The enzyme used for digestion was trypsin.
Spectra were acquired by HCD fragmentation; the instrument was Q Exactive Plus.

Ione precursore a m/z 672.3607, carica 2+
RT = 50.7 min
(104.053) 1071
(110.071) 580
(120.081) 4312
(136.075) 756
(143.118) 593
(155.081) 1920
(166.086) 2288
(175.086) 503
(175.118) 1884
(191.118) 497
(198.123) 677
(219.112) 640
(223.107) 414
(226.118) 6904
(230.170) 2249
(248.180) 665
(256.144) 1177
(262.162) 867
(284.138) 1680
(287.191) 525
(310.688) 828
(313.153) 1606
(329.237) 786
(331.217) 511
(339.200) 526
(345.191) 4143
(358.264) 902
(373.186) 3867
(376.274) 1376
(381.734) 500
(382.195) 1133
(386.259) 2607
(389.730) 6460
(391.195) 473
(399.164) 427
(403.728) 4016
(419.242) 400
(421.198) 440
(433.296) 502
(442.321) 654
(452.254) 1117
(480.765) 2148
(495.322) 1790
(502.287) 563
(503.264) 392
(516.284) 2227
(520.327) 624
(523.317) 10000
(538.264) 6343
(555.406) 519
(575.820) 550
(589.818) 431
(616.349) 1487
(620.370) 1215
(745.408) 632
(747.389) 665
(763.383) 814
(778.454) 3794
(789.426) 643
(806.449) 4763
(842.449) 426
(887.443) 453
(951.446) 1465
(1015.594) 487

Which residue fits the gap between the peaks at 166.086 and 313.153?
The peaks are 147.067 apart, matching phenylalanine (F) with residue mass 147.068.

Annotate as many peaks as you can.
[(110.071, "H immonium"), (120.081, "F immonium"), (155.081, "internal PG"), (166.086, "y1"), (191.118, "internal AF-CO"), (219.112, "internal AF"), (226.118, "internal PGA"), (230.170, "tag ion"), (256.144, "internal PW-CO"), (284.138, "internal PW"), (287.191, "b1"), (313.153, "y2"), (358.264, "a2"), (373.186, "internal PGAF"), (386.259, "b2"), (403.728, "b5^2"), (421.198, "internal HPW"), (452.254, "b6^2"), (480.765, "b7^2"), (495.322, "a3"), (516.284, "b8^2"), (523.317, "b3"), (538.264, "y5"), (589.818, "b9^2"), (620.370, "b4"), (778.454, "a5"), (806.449, "b5")]

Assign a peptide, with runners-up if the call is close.
[TMT6plex]-GVHPWPGAFF
Confidence in the match: confident